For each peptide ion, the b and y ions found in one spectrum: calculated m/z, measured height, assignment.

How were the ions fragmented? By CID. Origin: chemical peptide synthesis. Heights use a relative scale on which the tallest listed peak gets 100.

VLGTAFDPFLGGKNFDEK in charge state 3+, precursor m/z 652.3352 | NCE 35
213.160 9 b2
270.181 1 b3
276.155 4 y2
326.650 1 y5^2
371.229 2 b4
442.266 4 b5
538.251 1 y4
589.334 2 b6
626.322 18 y11^2
683.836 4 y12^2
704.361 2 b7
709.377 2 b14^2
757.370 31 y13^2
792.888 24 y14^2
840.425 4 b16^2
843.412 6 y15^2
871.923 100 y16^2
928.465 3 y17^2

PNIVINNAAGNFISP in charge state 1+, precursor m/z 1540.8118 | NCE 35
537.340 4 b5
634.320 5 y6
651.382 6 b6
705.357 1 y7
765.425 14 b7
776.394 3 y8
836.462 13 b8
890.437 28 y9
907.500 18 b9
964.521 11 b10
1004.480 4 y10
1078.564 24 b11
1117.564 1 y11
1216.632 3 y12
1225.632 51 b12
1338.716 89 b13
1425.749 100 b14
1443.759 3 y14

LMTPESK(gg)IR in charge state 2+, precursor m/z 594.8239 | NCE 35
175.119 2 y1
245.132 13 b2
288.203 4 y2
346.180 25 b3
422.238 44 y6^2
472.762 100 y7^2
507.768 2 b8^2
530.341 28 y3
538.282 6 y8^2
572.275 10 b5
617.373 6 y4
746.416 4 y5
843.468 66 y6
901.445 2 b7
944.516 22 y7
1014.529 4 b8
1075.556 1 y8

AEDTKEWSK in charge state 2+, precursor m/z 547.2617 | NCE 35
201.087 25 b2
234.145 15 y2
275.137 3 y4^2
316.114 22 b3
339.184 4 y5^2
389.708 45 y6^2
417.162 24 b4
420.224 40 y3
430.693 6 b7^2
447.222 100 y7^2
474.209 12 b8^2
511.743 54 y8^2
674.299 30 b6
677.362 34 y5
778.409 61 y6
860.378 18 b7
893.436 98 y7
947.411 28 b8
1022.479 1 y8

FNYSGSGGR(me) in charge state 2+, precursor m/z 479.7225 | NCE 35
189.135 13 y1
246.156 2 y2
262.119 38 b2
303.178 14 y3
349.167 4 y7^2
390.210 11 y4
406.188 10 y8^2
425.182 18 b3
447.231 100 y5
512.214 9 b4
534.263 63 y6
569.235 3 b5
656.267 19 b6
697.326 67 y7
770.310 8 b8
811.369 4 y8

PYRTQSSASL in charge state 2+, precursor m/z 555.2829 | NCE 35
219.134 31 y2
261.123 6 b2
290.171 5 y3
323.669 7 b5^2
367.185 11 b6^2
377.203 2 y4
410.701 11 b7^2
417.224 27 b3
425.225 3 y8^2
446.220 32 b8^2
464.235 11 y5
489.736 100 b9^2
506.757 3 y9^2
518.272 12 b4
592.294 3 y6
646.331 35 b5
693.341 12 y7
733.363 16 b6
820.395 18 b7
849.442 18 y8
891.432 75 b8
978.464 10 b9
1012.506 3 y9

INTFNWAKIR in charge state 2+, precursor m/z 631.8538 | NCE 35
228.134 6 b2
288.203 10 y2
329.182 7 b3
394.232 3 y6^2
416.298 10 y3
467.767 3 y7^2
476.250 1 b4
487.335 15 y4
488.256 5 b8^2
518.290 23 y8^2
544.798 1 b9^2
575.312 100 y9^2
590.293 3 b5
673.414 14 y5
776.373 2 b6
787.457 27 y6
847.410 2 b7
934.526 24 y7
975.505 3 b8
1035.573 21 y8
1088.589 9 b9
1149.616 2 y9